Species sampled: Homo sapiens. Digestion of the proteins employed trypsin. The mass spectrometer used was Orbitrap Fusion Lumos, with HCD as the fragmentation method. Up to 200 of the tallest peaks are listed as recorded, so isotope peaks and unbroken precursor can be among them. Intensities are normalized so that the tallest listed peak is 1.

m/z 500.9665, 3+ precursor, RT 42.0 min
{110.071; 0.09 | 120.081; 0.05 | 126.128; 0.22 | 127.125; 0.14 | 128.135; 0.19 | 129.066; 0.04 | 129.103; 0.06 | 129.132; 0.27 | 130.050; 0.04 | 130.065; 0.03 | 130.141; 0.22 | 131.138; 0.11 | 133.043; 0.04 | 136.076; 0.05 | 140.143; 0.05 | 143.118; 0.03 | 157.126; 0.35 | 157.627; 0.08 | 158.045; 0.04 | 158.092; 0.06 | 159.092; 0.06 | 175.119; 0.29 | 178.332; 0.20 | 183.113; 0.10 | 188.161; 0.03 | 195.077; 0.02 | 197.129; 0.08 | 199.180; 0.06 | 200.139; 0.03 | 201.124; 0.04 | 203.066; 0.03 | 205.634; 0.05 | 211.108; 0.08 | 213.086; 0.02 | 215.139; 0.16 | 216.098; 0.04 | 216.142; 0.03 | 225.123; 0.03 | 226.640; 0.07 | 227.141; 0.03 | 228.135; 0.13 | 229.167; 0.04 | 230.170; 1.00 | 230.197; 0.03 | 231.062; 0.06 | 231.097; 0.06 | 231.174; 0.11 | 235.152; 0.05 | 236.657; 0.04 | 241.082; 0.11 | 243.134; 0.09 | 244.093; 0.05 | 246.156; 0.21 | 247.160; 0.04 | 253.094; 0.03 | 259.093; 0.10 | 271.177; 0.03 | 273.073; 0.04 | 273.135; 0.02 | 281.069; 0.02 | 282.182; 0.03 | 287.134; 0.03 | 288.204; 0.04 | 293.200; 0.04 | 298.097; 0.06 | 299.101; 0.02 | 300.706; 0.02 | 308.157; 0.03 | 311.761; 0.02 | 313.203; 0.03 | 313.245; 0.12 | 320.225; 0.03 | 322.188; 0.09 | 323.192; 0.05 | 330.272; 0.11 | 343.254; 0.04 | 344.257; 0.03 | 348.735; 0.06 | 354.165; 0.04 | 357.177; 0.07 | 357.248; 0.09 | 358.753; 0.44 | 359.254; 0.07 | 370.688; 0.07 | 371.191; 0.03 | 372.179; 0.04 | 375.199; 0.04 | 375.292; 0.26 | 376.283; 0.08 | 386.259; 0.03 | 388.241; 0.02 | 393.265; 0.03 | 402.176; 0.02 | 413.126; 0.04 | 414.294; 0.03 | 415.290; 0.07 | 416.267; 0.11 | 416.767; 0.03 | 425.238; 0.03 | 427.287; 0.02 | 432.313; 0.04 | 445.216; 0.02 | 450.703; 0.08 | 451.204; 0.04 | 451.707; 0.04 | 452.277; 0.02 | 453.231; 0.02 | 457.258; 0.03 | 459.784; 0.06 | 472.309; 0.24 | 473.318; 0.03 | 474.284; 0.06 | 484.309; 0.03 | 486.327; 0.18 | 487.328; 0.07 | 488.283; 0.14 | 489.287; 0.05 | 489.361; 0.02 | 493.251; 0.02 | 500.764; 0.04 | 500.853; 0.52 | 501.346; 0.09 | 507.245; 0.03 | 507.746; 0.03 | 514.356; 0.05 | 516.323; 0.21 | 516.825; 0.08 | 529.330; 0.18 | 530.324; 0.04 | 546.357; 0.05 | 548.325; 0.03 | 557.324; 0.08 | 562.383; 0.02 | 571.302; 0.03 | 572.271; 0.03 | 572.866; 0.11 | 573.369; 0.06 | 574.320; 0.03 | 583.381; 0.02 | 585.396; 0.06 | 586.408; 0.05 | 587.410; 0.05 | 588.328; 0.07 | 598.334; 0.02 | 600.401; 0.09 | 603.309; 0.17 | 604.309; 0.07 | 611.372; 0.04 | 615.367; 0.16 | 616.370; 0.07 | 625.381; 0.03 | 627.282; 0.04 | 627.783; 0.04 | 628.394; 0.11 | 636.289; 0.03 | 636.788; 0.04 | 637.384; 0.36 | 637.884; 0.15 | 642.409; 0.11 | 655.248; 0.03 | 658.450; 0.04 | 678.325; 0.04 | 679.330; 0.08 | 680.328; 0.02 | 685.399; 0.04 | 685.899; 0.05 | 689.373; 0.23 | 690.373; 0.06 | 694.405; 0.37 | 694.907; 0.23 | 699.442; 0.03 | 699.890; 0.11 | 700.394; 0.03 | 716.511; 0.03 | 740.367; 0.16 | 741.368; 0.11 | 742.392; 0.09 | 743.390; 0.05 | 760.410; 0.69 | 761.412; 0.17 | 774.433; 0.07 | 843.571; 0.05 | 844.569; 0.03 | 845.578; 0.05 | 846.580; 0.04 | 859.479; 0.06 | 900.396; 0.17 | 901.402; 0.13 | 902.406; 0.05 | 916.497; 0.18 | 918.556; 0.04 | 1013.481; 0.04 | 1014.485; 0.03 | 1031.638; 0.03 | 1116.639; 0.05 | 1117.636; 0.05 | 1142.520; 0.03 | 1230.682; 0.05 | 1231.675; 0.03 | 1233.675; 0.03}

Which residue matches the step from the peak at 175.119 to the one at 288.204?
For a gap of 113.085, the match is leucine or isoleucine (L/I), with residue mass 113.084.

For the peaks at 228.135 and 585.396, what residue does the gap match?
Observed 357.261, residue mass 357.258, matched to lysine (K) with a TMT 6/10/11-plex tag.

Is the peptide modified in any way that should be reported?
Yep: a TMT 6/10/11-plex tag on K3.

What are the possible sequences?
INK[TMT6plex]GVATNWLR, probability 99%

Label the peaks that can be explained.
intact tag: 230.170
y(6): 760.410
y(10) 2+: 694.405
y(9) 2+: 637.384
y(1): 175.119
tag reporter: 129.132
y(5): 689.373
y(10) 2+ isotope: 694.907
tag reporter: 130.141
tag reporter: 126.128
tag reporter: 128.135
internal NK[TMT6plex]G: 529.330
y(8): 916.497
y(6) isotope: 761.412
y(9) 2+ isotope: 637.884
tag reporter: 127.125
b(2): 228.135
internal NK[TMT6plex]GV: 628.394
tag reporter: 131.138
b(4): 642.409
b(2)-NH3: 211.108
y(4): 588.328
y(5) isotope: 690.373
y(1)-NH3: 158.092
y(3): 474.284
imm. W: 159.092
y(7): 859.479
b(3): 585.396
y(10)-H2O 2+ isotope: 685.899
internal K[TMT6plex]GV: 514.356
b(3) 2+: 293.200
y(10)-H2O 2+: 685.399
y(2): 288.204
b(4)-NH3: 625.381
a(2): 200.139
y(2)-NH3: 271.177
y(4)-NH3: 571.302
y(3)-NH3: 457.258
internal ATN: 287.134
internal TNW: 402.176

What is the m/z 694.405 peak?
The peak at m/z 694.405 comes from y(10) 2+, that is, the last 10 residues (NKGVATNWLR), charge 2+.

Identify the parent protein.
NADPH--cytochrome P450 reductase (POR, P16435), residues 485 to 495.

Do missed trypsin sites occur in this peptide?
It contains 1, located after K3.

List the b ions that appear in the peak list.
b2, b3 and b4.